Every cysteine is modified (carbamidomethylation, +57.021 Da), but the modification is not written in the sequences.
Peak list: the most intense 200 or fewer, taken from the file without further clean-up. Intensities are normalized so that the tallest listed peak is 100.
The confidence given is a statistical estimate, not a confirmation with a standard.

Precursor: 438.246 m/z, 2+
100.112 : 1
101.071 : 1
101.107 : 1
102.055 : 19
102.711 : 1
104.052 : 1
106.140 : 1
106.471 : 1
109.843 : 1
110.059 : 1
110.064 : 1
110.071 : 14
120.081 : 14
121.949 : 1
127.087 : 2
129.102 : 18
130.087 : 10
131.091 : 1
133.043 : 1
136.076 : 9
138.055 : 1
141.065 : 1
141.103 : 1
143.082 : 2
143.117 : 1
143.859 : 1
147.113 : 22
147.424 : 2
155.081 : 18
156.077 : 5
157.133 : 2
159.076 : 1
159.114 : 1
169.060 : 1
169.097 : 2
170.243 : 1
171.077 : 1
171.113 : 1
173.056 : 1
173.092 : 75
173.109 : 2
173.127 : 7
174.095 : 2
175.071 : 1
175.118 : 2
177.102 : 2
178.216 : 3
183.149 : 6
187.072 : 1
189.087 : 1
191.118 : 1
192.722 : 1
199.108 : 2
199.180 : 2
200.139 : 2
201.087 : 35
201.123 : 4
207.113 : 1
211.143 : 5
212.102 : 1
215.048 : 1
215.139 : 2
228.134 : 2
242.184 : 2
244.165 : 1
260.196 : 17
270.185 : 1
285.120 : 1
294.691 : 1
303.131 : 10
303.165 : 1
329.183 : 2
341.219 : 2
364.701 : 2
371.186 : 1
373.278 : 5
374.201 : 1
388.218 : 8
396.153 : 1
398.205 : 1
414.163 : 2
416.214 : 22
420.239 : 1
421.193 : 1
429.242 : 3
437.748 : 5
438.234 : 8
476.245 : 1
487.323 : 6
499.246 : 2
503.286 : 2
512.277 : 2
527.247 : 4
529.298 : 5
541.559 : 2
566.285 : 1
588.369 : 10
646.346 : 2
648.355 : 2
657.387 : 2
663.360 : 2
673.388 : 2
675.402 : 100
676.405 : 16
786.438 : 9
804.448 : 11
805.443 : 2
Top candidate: AESTNILK
Certainty: 99%
Next best: none in contention
Theoretical neutral mass: 874.4760 Da
Bonds covered: 7 of 7
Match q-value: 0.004
Measured neutral mass: 874.477 Da
Peptide ends: one end was not made by the enzyme
Residues the ladder does not order: none
Identified fragments: y1 +K 147.113 | y2 +L 260.196 | y3 +I 373.278 | y4 +N 487.323 | y4²⁺ 244.165 | y5 +T 588.369 | y5²⁺ 294.691 | y6 +S 675.402 | y7 +E 804.448 | b2 +AE 201.087 | y1-H2O 129.102 | y1-NH3 130.087 | y2-H2O 242.184 | y6-H2O 657.387 | y7-H2O 786.438 | a2 173.092 | prec-H2O²⁺ 429.242 | internal-ST-H2O 171.077 | internal-ST 189.087 | internal-NI-CO 200.139 | internal-NI 228.134 | internal-STN-H2O 285.120 | internal-STN 303.131 | internal-TNI 329.183 | internal-NIL 341.219 | internal-STNI 416.214 | K immonium 101.107 | E immonium 102.055 | y1-NH3 iso1 131.091 | a2 iso1 174.095 | y6 iso1 676.405 | y7 iso1 805.443

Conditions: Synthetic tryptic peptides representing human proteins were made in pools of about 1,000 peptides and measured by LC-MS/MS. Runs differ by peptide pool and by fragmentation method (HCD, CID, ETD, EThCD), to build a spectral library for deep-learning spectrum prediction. Conditions of this sample: run type: standard; material: synthetic tryptic peptide pool. Instrument used: Orbitrap Fusion ETD. Fragmentation used: HCD. Origin: chemical peptide synthesis.